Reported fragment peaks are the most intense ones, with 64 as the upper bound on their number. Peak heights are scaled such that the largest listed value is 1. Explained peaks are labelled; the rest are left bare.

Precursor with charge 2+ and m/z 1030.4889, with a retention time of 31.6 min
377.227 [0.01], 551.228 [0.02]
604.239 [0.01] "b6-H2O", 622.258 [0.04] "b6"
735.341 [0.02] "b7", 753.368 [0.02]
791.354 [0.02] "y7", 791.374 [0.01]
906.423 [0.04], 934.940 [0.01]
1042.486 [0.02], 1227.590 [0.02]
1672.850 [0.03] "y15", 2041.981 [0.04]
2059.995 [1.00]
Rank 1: [Carbamidomethyl]-ASGDYAIVIAHNPDSDTTR (confidence 35%); other (confidence 65%)

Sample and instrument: organism=Arabidopsis thaliana. Recorded for this sample: material: seedlings; time: 10 days; extract: anti-GFP immunoprecipitation. The peptides result from digestion with trypsin. Instrument = timsTOF Pro; fragmentation = CID.